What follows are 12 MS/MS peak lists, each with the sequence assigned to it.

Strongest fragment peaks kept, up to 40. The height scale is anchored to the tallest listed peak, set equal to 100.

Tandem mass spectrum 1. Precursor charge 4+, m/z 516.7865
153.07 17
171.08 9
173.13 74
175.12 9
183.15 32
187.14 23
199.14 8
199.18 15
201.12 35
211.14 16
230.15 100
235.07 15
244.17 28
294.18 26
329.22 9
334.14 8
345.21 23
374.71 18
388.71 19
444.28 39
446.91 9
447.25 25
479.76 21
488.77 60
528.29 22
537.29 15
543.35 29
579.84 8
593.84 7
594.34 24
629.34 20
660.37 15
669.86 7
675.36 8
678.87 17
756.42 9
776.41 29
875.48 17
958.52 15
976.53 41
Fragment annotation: 244.17 (y2), 345.21 (y3), 444.28 (y4), 543.35 (y5), 201.12 (b2), 329.22 (b3), 629.34 (b5), 776.41 (b6), 388.71 (b6 2+), 875.48 (b7), 976.53 (b8), 488.77 (b8 2+), 537.29 (b9 2+), 593.84 (b10 2+), 958.52 (b8-H2O), 479.76 (b8-H2O 2+), 528.29 (b9-H2O 2+), 678.87 (b12-H2O 2+), 173.13 (a2), 183.15 (internal-PL-CO), 199.14 (internal-VV), 211.14 (internal-PL), 230.15 (internal-TK), 235.07 (internal-SM[Oxidation]), 334.14 (internal-SM[Oxidation]V)
Suggested sequence: SLKYHFVTPLTSM[Oxidation]VVTKP
Confidence: confident, 99%
Monoisotopic mass: 2063.1125 Da | Error: +2.1 ppm | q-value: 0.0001 | Precursor neutral mass: 2063.117 Da | Stretches of unproven order: S1-L2, Y4-H5, T11-M13, K17-P18

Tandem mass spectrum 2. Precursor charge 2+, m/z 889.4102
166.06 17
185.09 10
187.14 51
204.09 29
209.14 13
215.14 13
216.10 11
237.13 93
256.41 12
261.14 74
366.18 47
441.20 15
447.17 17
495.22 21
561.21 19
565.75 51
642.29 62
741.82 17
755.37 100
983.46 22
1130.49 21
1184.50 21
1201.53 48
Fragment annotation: 261.14 (y2), 237.13 (b2), 366.18 (b3), 495.22 (b4), 642.29 (b5), 755.37 (b6), 983.46 (b8), 1130.49 (b9), 565.75 (b9 2+), 1201.53 (b10), 1184.50 (b10-NH3), 209.14 (a2), 187.14 (internal-TI-CO), 215.14 (internal-TI), 216.10 (internal-NT), 447.17 (internal-NNM[Oxidation]A)
Suggested sequence: VHEEFINNM[Oxidation]ANTTIE
Confidence: confident, 99%
Monoisotopic mass: 1776.7989 Da | Error: +3.9 ppm | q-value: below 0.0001 | Precursor neutral mass: 1776.806 Da | Stretches of unproven order: V1-H2, N11-T13, I14-E15

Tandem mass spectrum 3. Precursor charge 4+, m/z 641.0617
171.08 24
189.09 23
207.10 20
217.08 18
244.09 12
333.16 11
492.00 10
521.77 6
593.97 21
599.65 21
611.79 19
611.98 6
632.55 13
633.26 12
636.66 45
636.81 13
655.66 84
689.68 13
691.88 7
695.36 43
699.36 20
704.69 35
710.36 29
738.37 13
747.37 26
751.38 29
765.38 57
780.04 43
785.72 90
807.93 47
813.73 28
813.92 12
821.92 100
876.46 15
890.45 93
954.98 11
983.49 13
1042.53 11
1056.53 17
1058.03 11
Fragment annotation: 207.10 (y2), 633.26 (b5), 611.79 (b9 2+), 765.38 (b12 2+), 821.92 (b13 2+), 890.45 (b14 2+), 593.97 (b14 3+), 636.66 (b15 3+), 655.66 (b16 3+), 1056.53 (b17 2+), 704.69 (b17 3+), 747.37 (b18 3+), 785.72 (b19 3+), 189.09 (y2-H2O), 636.81 (precursor-NH3 4+), 217.08 (internal-DT), 244.09 (internal-QD), 333.16 (internal-QGF)
Suggested sequence: MEKEDRRYNPPIIHQGFQDTS
Confidence: confident, 99%
Monoisotopic mass: 2560.2129 Da | Error: +1.9 ppm | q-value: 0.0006 | Precursor neutral mass: 2560.218 Da | Stretches of unproven order: M1-D5, R6-N9, P10-I12, T20-S21

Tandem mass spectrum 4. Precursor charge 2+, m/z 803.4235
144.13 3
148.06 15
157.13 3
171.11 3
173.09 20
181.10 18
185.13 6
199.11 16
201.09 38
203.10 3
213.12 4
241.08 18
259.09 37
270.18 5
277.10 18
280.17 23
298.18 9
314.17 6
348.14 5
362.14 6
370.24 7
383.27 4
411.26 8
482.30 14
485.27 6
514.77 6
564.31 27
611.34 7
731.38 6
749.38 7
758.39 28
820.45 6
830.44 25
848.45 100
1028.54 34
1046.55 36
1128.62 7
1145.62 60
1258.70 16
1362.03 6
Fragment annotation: 148.06 (y1), 277.10 (y2), 348.14 (y3), 758.39 (y7), 370.24 (b3), 485.27 (b4), 749.38 (b6), 848.45 (b7), 1046.55 (b9), 1145.62 (b10), 1258.70 (b11), 259.09 (y2-H2O), 731.38 (b6-H2O), 830.44 (b7-H2O), 1028.54 (b9-H2O), 514.77 (b9-H2O 2+), 564.31 (b10-H2O 2+), 820.45 (a7), 157.13 (internal-IA-CO), 171.11 (internal-PT-CO), 173.09 (internal-AE-CO), 181.10 (internal-PT-H2O), 185.13 (internal-IA), 199.11 (internal-PT), 201.09 (internal-AE), 280.17 (internal-TVP-H2O), 298.18 (internal-TVP), 314.17 (internal-IAE), 411.26 (internal-PTVI), 482.30 (internal-PTVIA), 611.34 (internal-PTVIAE)
Suggested sequence: KQIDYTVPTVIAEE
Confidence: confident, 99%
Monoisotopic mass: 1604.8298 Da | Error: +1.7 ppm | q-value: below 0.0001 | Precursor neutral mass: 1604.832 Da | Stretches of unproven order: K1-I3, Y5-T6, P8-T9

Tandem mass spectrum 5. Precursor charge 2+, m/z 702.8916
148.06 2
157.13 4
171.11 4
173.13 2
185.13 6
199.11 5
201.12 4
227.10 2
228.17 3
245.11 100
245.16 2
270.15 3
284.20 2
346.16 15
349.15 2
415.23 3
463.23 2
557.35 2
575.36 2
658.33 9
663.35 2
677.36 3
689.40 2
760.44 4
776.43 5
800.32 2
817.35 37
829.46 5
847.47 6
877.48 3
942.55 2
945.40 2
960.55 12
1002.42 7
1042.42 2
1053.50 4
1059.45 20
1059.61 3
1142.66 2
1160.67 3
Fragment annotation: 148.06 (y1), 245.11 (y2), 346.16 (y3), 185.13 (b2), 284.20 (b3), 575.36 (b5), 689.40 (b6), 760.44 (b7), 847.47 (b8), 960.55 (b9), 1059.61 (b10), 1160.67 (b11), 227.10 (y2-H2O), 557.35 (b5-H2O), 829.46 (b8-H2O), 415.23 (b8-H2O 2+), 942.55 (b9-H2O), 1142.66 (b11-H2O), 157.13 (a2), 171.11 (internal-TP-CO), 173.13 (internal-SL-CO), 199.11 (internal-TP), 201.12 (internal-SL), 228.17 (internal-VK), 349.15 (internal-YNA)
Suggested sequence: AIVKYNASLVTPE
Confidence: confident, 99%
Monoisotopic mass: 1403.7660 Da | Error: +1.9 ppm | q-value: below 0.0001 | Precursor neutral mass: 1403.769 Da | Stretches of unproven order: A1-I2, K4-Y5

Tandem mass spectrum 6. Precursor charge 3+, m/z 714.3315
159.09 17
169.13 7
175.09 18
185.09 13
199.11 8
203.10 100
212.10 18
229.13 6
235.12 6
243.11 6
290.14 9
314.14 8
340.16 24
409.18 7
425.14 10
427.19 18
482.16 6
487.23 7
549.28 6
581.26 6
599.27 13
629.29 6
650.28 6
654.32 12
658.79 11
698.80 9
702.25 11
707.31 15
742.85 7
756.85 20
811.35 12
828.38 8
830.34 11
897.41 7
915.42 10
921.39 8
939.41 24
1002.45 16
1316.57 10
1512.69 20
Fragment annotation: 203.10 (y2), 290.14 (y3), 629.29 (y6), 425.14 (b4), 482.16 (b5), 702.25 (b7), 830.34 (b8), 1316.57 (b12), 658.79 (b12 2+), 707.31 (b13 2+), 1512.69 (b14), 756.85 (b14 2+), 185.09 (y2-H2O), 650.28 (b12-NH3 2+), 698.80 (b13-NH3 2+), 212.10 (internal-NP), 243.11 (internal-QN), 340.16 (internal-QNP), 427.19 (internal-PNQS), 487.23 (internal-PFQN)
Suggested sequence: DDGHGGYKPFQNPVPNQSPS
Confidence: fairly confident, 90%
Monoisotopic mass: 2139.9610 Da | Error: +5.4 ppm | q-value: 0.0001 | Precursor neutral mass: 2139.973 Da | Stretches of unproven order: D1-H4, G6-Y7, P9-N12, P15-Q17, P19-S20

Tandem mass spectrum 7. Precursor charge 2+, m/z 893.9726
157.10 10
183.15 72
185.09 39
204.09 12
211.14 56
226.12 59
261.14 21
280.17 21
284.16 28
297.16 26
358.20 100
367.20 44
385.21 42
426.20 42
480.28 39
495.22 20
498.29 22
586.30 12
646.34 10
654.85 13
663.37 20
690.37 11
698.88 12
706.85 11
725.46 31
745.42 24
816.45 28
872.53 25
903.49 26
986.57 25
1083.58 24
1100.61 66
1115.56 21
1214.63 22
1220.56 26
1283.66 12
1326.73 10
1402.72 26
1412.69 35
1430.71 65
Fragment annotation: 185.09 (b2), 284.16 (b3), 385.21 (b4), 498.29 (b5), 725.46 (b7), 872.53 (b8), 986.57 (b9), 1100.61 (b10), 663.37 (b12 2+), 698.88 (b13 2+), 367.20 (b4-H2O), 480.28 (b5-H2O), 1083.58 (b10-NH3), 654.85 (b12-NH3 2+), 690.37 (b13-NH3 2+), 157.10 (a2), 297.16 (internal-PQA), 426.20 (internal-PQAE)
Suggested sequence: SPVTIKVFNNPQAESVG
Confidence: confident, 99%
Monoisotopic mass: 1785.9261 Da | Error: +2.5 ppm | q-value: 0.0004 | Precursor neutral mass: 1785.931 Da | Stretches of unproven order: S1-P2, K6-V7, P11-Q12, E14-G17

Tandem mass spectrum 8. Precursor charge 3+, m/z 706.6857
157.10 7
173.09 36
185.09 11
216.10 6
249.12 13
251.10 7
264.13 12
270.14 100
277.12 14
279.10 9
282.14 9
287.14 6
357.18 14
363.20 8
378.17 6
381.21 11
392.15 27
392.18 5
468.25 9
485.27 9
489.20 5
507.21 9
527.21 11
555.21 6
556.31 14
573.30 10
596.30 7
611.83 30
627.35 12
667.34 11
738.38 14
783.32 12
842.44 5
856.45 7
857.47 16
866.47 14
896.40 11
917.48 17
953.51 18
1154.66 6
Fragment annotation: 173.09 (y2), 270.14 (y3), 357.18 (y4), 485.27 (y5), 556.31 (y6), 627.35 (y7), 842.44 (y9), 611.83 (y13 2+), 277.12 (b2), 392.15 (b3), 555.21 (b4), 783.32 (b6), 896.40 (b7), 468.25 (y5-NH3), 738.38 (y8-NH3), 249.12 (a2), 527.21 (a4), 157.10 (internal-PS-CO), 185.09 (internal-PS), 216.10 (internal-SQ), 251.10 (internal-DY-CO), 264.13 (internal-PPS-H2O), 279.10 (internal-DY), 282.14 (internal-PPS), 287.14 (internal-SQA), 378.17 (internal-DYV), 381.21 (internal-PPSV), 392.18 (internal-YVE), 507.21 (internal-EDYV), 596.30 (internal-PPSVSQ)
Suggested sequence: FEDYVELPPSVSQAAKSPPG
Confidence: confident, 99%
Monoisotopic mass: 2117.0317 Da | Error: +1.7 ppm | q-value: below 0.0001 | Precursor neutral mass: 2117.035 Da | Stretches of unproven order: F1-E2, V5-E6, P8-V11, S12-Q13, P19-G20

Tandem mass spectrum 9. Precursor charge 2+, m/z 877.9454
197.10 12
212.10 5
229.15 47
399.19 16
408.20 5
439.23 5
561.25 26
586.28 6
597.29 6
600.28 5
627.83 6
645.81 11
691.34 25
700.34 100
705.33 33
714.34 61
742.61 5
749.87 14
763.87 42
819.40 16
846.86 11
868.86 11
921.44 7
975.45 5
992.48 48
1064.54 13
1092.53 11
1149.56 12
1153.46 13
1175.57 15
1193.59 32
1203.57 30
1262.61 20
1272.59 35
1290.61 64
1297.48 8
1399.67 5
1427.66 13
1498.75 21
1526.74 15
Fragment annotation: 229.15 (y2), 921.44 (b8), 992.48 (b9), 1203.57 (b11), 1290.61 (b12), 645.81 (b12 2+), 1427.66 (b13), 714.34 (b13 2+), 1526.74 (b14), 763.87 (b14 2+), 975.45 (b9-NH3), 1272.59 (b12-H2O), 705.33 (b13-H2O 2+), 1175.57 (a11), 1262.61 (a12), 1399.67 (a13), 1498.75 (a14), 212.10 (internal-PN)
Suggested sequence: LDSQYRASAPNSHVPL
Confidence: fairly confident, 90%
Monoisotopic mass: 1753.8747 Da | Error: +0.9 ppm | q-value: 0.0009 | Precursor neutral mass: 1753.876 Da | Stretches of unproven order: L1-S8, P10-N11, P15-L16

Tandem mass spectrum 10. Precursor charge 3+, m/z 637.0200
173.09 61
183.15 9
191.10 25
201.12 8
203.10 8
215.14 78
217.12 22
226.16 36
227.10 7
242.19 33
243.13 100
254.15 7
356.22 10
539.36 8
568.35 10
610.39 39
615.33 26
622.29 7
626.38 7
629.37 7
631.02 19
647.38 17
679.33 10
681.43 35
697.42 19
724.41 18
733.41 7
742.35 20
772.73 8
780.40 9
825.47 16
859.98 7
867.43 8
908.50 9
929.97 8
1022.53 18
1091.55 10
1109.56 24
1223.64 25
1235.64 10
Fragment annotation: 215.14 (y2), 243.13 (b2), 356.22 (b3), 825.47 (b7), 631.02 (precursor-H2O 3+)
Suggested sequence: IEILIENHEKIFNTVP
Confidence: fairly confident, 90%
Monoisotopic mass: 1908.0357 Da | Error: +1.3 ppm | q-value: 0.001 | Precursor neutral mass: 1908.038 Da | Stretches of unproven order: I1-E2, L4-N7, H8-T14, V15-P16

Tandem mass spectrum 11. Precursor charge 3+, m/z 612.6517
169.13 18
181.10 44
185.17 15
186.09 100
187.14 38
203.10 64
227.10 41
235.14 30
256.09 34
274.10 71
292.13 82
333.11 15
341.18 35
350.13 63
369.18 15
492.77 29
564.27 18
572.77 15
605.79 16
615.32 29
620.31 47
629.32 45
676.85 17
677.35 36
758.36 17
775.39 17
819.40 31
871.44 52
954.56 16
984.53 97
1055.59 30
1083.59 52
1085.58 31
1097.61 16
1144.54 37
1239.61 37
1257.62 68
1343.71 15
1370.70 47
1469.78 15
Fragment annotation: 274.10 (b3), 819.40 (b7), 1144.54 (b11), 572.77 (b11 2+), 1257.62 (b12), 629.32 (b12 2+), 1370.70 (b13), 1469.78 (b14), 186.09 (y2-H2O), 350.13 (y3-NH3), 256.09 (b3-H2O), 369.18 (b4-H2O), 1239.61 (b12-H2O), 620.31 (b12-H2O 2+), 676.85 (b13-H2O 2+), 677.35 (b13-NH3 2+)
Suggested sequence: GDTIEFRGPNGLLVYQG
Confidence: fairly confident, 90%
Monoisotopic mass: 1834.9214 Da | Error: +6.5 ppm | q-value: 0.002 | Precursor neutral mass: 1834.933 Da | Stretches of unproven order: G1-T3, I4-R7, G8-G11, Y15-G17

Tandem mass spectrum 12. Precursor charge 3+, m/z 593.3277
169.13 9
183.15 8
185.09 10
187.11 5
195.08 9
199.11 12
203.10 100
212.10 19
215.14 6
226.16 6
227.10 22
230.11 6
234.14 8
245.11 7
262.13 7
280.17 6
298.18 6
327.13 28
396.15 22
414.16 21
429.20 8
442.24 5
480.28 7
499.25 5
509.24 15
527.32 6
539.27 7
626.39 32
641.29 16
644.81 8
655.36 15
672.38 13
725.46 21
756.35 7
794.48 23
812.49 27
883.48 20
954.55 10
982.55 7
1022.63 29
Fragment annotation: 230.11 (y2), 756.35 (y7), 226.16 (b2), 527.32 (b5), 626.39 (b6), 725.46 (b7), 812.49 (b8), 1022.63 (b10), 212.10 (y2-H2O), 641.29 (y6-H2O), 794.48 (b8-H2O), 280.17 (internal-PTV-H2O), 298.18 (internal-PTV), 327.13 (internal-PND), 414.16 (internal-PNDS)
Suggested sequence: KPTVTVVSPLPNDSINP
Confidence: fairly confident, 90%
Monoisotopic mass: 1776.9622 Da | Error: -0.5 ppm | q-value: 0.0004 | Precursor neutral mass: 1776.961 Da | Stretches of unproven order: K1-P2, T3-T5, P9-L10, P11-I15, N16-P17

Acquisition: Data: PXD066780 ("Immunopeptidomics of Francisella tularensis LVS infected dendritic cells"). Protease digestion: not performed. Data acquired on Q Exactive.